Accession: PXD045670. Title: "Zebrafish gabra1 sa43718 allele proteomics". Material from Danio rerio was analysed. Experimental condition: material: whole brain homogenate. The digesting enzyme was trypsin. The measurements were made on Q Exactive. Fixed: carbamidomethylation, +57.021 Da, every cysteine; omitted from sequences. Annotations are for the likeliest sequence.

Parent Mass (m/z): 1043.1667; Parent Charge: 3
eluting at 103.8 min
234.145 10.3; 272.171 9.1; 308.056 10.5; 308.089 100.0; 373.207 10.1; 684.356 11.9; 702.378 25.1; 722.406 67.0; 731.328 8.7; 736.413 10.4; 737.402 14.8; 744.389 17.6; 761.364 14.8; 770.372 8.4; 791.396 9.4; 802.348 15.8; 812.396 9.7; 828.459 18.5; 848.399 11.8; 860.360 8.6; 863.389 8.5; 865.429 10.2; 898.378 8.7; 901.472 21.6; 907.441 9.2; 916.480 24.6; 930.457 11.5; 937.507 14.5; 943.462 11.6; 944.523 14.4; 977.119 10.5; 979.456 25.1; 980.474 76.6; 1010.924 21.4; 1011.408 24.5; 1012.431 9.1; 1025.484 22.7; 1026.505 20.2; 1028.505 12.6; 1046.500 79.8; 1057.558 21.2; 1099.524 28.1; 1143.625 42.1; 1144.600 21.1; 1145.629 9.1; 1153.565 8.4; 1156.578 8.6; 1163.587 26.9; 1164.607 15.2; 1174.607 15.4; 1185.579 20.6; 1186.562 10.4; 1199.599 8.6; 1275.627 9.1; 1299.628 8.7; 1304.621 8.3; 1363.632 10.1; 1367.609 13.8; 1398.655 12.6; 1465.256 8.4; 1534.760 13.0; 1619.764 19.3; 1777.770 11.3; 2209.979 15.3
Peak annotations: y2 +SK at 234.15 | y7 at 761.36 | y8 +S at 848.40 | y10 +PT at 1046.50 | y11 +K at 1174.61 | y12 +T at 1275.63 | y16 2+ at 865.43 | y20 2+ at 1099.52 | y21 2+ +K at 1163.59 | y25 2+ at 1363.63 | b7 at 731.33 | b8 +A at 802.35 | b9 +K at 930.46 | b13 at 1398.66 | y10-H2O at 1028.51 | y11-H2O at 1156.58 | internal-PVEETK at 684.36
Sequences that fit:
1. AQTTEEAAKPEQNPVEETKPTSPATEESK (confidence 0.90)
Mods: none
Precursor mass error: -1.9 ppm
Matched intensity: 25%
Bond coverage: 11 of 28
Protein's organism: Danio rerio